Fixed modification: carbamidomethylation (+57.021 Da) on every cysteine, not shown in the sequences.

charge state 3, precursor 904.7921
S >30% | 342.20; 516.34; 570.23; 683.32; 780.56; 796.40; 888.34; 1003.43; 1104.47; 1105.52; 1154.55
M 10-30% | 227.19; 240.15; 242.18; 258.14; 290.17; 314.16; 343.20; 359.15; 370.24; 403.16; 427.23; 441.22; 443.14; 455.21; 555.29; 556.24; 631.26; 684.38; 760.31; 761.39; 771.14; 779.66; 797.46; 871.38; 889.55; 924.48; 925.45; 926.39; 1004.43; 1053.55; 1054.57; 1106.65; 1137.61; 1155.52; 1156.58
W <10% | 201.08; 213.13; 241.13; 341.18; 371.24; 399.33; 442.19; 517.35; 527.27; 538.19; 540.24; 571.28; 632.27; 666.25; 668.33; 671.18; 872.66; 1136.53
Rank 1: KQIAELLQETPEDITDQEDLLDR
Confidence: 99%
Formula: C115H190N30O45; Mass error: +1.6 ppm; Share of listed intensity explained: 66%; Backbone bonds with an ion: 16 of 22; Organism: Bacillus subtilis; Precursor neutral mass: 2711.354 Da; Stretches of unproven order: K1-I3, P11-I14, D22-R23
Peak annotations: 290.17 y2, 342.20 a3, 370.24 b3, 403.16 y3, 441.22 b4, 516.34 y4, 517.35 y4 iso1, 527.27 b9^2+, 570.23 b5, 571.28 b5 iso1, 631.26 y5, 632.27 y5 iso1, 666.25 b6-NH3, 683.32 b6, 684.38 b6 iso1, 760.31 y6, 761.39 y6 iso1, 779.66 y13^2+, 796.40 b7, 797.46 b7 iso1, 871.38 y7-NH3, 888.34 y7, 924.48 b8, 925.45 b8 iso1, 1003.43 y8, 1004.43 y8 iso1, 1053.55 b9, 1054.57 b9 iso1, 1104.47 y9, 1105.52 y9 iso1, 1136.53 y19^2+ or b10-H2O, 1154.55 b10

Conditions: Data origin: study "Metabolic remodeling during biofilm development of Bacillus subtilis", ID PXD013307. Species of origin: Bacillus subtilis subsp. subtilis NCIB 3610 = ATCC 6051 = DSM 10. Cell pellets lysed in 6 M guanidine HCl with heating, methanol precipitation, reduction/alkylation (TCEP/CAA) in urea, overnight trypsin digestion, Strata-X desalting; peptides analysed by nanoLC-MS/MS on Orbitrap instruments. Experimental condition: strain: NCIB 3610; material: pellicle biofilm cells; time: 32 h. The enzyme used for digestion was trypsin. The experiment used HCD for fragmentation. Fragment m/z values are accurate only to about 0.5.